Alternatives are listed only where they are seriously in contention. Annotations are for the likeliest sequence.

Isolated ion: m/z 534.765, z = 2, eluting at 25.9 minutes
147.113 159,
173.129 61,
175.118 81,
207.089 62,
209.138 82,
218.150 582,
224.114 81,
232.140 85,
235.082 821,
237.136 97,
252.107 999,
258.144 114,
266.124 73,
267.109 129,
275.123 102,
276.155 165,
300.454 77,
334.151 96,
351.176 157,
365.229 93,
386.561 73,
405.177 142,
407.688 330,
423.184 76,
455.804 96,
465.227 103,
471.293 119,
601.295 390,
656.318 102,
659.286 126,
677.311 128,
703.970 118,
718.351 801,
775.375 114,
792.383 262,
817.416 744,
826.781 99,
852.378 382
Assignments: [(147.113, "y(1)"), (276.155, "y(2)"), (718.351, "y(6)"), (817.416, "y(7)"), (252.107, "b(2)"), (351.176, "b(3)"), (656.318, "b(6)"), (258.144, "y(2)-H2O"), (235.082, "b(2)-NH3"), (334.151, "b(3)-NH3"), (775.375, "b(7)-H2O"), (224.114, "a(2)"), (209.138, "internal-HV-CO"), (237.136, "internal-HV"), (267.109, "internal-HE")]
Potential peptides:
#1 NHVAAYHEK - 0.98
Formula: C47H69N15O14; Share of listed intensity explained: 56%; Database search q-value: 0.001; Protein: Zinc finger transcription factor YY1 (YY1, Q2V3L3); Location: 187-195; Organism: Arabidopsis thaliana

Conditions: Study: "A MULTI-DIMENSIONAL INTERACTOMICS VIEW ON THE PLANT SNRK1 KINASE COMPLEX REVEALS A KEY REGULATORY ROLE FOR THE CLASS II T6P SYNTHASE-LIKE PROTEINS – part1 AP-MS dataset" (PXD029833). Material from Arabidopsis thaliana was analysed. The sample was digested using trypsin.